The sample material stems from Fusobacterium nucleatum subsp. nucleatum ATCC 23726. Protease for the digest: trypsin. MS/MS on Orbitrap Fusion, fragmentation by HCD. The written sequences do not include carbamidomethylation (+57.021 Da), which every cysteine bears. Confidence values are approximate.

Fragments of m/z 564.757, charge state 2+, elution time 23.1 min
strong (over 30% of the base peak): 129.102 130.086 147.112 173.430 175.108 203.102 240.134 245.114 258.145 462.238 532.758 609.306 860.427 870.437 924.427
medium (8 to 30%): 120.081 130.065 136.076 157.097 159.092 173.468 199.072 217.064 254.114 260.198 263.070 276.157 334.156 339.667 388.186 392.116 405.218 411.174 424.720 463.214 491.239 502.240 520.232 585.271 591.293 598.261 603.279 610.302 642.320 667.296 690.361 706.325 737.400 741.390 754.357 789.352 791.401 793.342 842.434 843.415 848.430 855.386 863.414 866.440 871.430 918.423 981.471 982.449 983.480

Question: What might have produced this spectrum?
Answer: M[Oxidation]DEKFWEK 0.99

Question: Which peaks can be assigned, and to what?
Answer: 130.086 -> y1-17 | 129.102 -> y1-18 | 147.112 -> y1 | 258.145 -> y2-18 | 609.306 -> y4 | 462.238 -> y3 | 532.758 -> precursor-64^2+ | 263.070 -> b2 | 866.440 -> y6 | 276.157 -> y2 | 737.400 -> y5 | 392.116 -> b3 | 424.720 -> y6-18^2+ | 603.279 -> b5-64 | 981.471 -> y7 | 199.072 -> b2-64 | 405.218 -> int EKF | 491.239 -> y7^2+ | 159.092 -> imm(W) | 591.293 -> y4-18 | 848.430 -> y6-18 | 120.081 -> imm(F)

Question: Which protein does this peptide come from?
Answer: Tetratricopeptide repeat protein (HMPREF0397_0107, D5RA72), residues 1 to 8.

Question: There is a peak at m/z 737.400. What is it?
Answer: m/z 737.400 is identified as y5, representing the last 5 residues (KFWEK), charge 1+.

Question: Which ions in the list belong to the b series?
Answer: b2 and b3.

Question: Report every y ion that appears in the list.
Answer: y1, y2, y3, y4, y5, y6 and y7.